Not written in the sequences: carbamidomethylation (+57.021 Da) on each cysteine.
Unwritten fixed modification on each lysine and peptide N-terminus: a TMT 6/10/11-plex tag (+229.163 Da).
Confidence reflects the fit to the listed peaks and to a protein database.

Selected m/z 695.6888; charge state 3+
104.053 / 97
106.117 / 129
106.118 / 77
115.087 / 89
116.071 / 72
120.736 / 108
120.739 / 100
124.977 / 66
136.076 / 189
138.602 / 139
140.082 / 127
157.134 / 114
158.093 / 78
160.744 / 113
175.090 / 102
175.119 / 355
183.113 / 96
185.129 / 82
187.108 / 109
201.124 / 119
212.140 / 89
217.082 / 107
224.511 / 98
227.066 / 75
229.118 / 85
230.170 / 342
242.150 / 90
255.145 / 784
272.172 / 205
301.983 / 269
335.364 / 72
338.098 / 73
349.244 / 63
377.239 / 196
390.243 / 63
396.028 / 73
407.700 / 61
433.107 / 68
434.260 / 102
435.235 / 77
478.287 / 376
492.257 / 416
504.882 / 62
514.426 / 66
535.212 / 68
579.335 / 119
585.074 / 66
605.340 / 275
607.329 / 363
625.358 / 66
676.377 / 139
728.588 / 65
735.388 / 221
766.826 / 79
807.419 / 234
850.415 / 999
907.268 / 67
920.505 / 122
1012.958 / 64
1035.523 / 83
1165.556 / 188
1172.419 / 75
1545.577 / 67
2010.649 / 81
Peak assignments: M immonium 104.053; Y immonium 136.076; AL-CO internal 157.134; y(1)-NH3 158.093; y(1) 175.119; VT-H2O internal 183.113; AL internal 185.129; VT internal 201.124; TD internal 217.082; DL internal 229.118; whole tag 230.170; ALG internal 242.150; y(2)-NH3 255.145; y(2) 272.172; a(1) 349.244; b(1) 377.239; y(3) 435.235; b(2) 478.287; y(4) 492.257; a(3) 579.335; y(5) 605.340; b(3) 607.329; y(6) 676.377; b(4) 735.388; y(7) 807.419; b(5) 850.415; y(8) 920.505; y(9) 1035.523; b(8) 1165.556
Interpretation: FTEQDVTDLMALGYPR
P(correct): 99%
Formula: C90[13C]4H146N21[15N]O29S; Calculated monoisotopic mass: 2084.0451 Da; Share of listed intensity explained: 68%; From protein: AT13091p (rngo, Q9VXF9); Observed mass: 2084.045 Da

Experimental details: This sample is of Drosophila melanogaster origin. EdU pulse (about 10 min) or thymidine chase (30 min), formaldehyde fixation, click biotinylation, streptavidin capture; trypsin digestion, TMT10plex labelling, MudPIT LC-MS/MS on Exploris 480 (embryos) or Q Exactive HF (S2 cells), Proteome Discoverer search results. Experimental condition: material: whole embryos; time: 3-5 h after egg laying (post-MZT); extract: iPOND streptavidin pull-down of EdU-labelled nascent chromatin; multiplexed conditions: EdU pulse and thymidine chase replicates. The digest was prepared with trypsin. Fragmentation | HCD.